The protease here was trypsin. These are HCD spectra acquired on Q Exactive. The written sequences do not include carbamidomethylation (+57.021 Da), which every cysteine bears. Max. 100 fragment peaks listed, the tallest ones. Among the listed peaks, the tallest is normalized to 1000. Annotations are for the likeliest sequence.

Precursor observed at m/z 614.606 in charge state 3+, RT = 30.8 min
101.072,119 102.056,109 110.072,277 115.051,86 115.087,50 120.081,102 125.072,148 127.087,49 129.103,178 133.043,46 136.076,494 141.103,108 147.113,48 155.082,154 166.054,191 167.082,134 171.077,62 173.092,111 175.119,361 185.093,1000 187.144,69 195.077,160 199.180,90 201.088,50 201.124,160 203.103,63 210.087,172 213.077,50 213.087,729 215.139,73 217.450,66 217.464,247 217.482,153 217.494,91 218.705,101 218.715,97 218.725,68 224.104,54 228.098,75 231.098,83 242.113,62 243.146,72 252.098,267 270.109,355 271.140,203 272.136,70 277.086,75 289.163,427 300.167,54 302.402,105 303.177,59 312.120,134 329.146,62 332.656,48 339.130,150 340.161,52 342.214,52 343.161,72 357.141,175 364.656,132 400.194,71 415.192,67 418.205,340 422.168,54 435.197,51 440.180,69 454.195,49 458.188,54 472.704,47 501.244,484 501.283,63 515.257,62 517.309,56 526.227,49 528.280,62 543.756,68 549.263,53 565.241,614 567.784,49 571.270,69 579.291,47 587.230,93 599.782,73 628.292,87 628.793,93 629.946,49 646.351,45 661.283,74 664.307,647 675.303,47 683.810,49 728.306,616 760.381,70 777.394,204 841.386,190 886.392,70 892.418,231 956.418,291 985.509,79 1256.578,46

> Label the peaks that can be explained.
185.09 is a2 | 213.09 is b2 | 664.31 is y5-CH4SO | 728.31 is y5 | 565.24 is y4 | 136.08 is Imm-Y | 501.24 is y4-CH4SO | 289.16 is y2 | 175.12 is y1 | 270.11 is b3 | 418.21 is y3 | 956.42 is y7 | 252.10 is b3-H2O | 892.42 is y7-CH4SO | 777.39 is y6-CH4SO | 841.39 is y6 | 357.14 is b4 | 195.08 is b2-H2O | 155.08 is internal-PG | 339.13 is b4-H2O | 364.66 is y5(2+) | 102.06 is Imm-E | 628.79 is y9(2+) iso1 | 587.23 is b6 | 628.29 is y9(2+) | 231.10 is internal-TE | 277.09 is internal-M[+15.9949]E | 599.78 is y8(2+) | 343.16 is internal-PGST | 400.19 is y3-H2O | 886.39 is b8 | 272.14 is y2-NH3 | 440.18 is b5-H2O | 415.19 is internal-GK[+114.0429]D | 203.10 is internal-TE-CO | 329.15 is a4 | 242.11 is a3 | 528.28 is internal-GK[+114.0429]DL | 458.19 is b5 | 300.17 is internal-GK[+114.0429] | 683.81 is y10-H2O(2+) | 567.78 is y8-CH4SO(2+) | 127.09 is internal-PG-CO | 332.66 is y5-CH4SO(2+)

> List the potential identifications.
DPGSTEGK[+114.0429]DLYM[+15.9949]ENR, 99%

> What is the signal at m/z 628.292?
m/z 628.292 represents y9(2+), namely the last 9 residues (GKDLYMENR), charge 2+.

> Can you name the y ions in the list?
y1, y2, y3, y4, y5, y6, y7, y8 and y9.